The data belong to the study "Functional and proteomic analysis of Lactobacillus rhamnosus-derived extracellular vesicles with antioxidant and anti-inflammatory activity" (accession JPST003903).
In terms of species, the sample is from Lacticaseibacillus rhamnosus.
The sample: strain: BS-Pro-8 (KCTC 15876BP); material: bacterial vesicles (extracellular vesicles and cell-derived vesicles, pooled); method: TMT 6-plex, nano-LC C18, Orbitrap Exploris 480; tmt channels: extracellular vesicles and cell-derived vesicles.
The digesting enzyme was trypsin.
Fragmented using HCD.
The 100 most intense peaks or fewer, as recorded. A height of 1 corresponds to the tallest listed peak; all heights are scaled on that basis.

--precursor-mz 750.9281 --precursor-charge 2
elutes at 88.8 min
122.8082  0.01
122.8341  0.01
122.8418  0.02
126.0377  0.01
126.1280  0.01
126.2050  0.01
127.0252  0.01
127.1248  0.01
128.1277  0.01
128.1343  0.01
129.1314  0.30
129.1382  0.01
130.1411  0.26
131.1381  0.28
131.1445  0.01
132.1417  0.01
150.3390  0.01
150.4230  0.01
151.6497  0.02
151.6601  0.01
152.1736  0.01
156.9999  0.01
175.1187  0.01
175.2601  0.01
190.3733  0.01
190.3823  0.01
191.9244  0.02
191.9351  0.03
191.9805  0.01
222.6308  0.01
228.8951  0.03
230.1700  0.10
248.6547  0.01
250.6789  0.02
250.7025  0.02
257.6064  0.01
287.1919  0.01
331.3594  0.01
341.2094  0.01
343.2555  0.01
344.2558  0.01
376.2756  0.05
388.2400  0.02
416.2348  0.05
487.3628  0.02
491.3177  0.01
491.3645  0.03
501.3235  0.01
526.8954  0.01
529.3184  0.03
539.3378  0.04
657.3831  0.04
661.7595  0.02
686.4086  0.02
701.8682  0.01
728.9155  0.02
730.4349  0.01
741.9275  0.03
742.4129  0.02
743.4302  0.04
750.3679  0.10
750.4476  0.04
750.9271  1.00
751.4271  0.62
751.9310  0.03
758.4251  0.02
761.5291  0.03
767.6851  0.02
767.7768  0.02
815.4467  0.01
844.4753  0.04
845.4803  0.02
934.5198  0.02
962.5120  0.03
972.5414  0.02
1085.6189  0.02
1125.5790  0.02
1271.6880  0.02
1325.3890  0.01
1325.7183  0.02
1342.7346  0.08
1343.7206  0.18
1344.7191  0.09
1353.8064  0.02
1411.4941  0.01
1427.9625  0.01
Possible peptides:
1) [+229.1629]-GELQTGFYK[+229.1629], 99%
Modified residues: a TMT 6/10/11-plex tag on the N-terminus and a TMT 6/10/11-plex tag on K9
Formula: C64[13C]8H111N13[15N]2O19
Mass error: +1.8 ppm
Cleavages seen: 8 of 8
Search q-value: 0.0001
Observed mass: 1499.842 Da
Residues the ladder does not order: none
Ion assignments: 750.93 = precursor 2+, 751.43 = precursor 2+ isotope, 129.13 = reporter ion, 131.14 = reporter ion, 130.14 = reporter ion, 230.17 = whole tag, 376.28 = y1, 416.23 = b2, 657.38 = b4, 844.48 = y5, 539.34 = y2, 743.43 = y4, 529.32 = b3, 751.93 = precursor 2+ 2nd isotope, 741.93 = precursor-H2O 2+, 962.51 = b7, 1085.62 = y7, 758.43 = b5, 972.54 = y6, 388.24 = a2, 845.48 = y5 isotope, 742.41 = precursor-NH3 2+, 1125.58 = b8, 934.52 = a7, 686.41 = y3, 815.45 = b6, 287.19 = b1, 131.14 = reporter ion, 126.13 = reporter ion, 501.32 = a3, 132.14 = reporter ion isotope, 129.14 = reporter ion, 128.13 = reporter ion, 730.43 = a5, 128.13 = reporter ion, 127.12 = reporter ion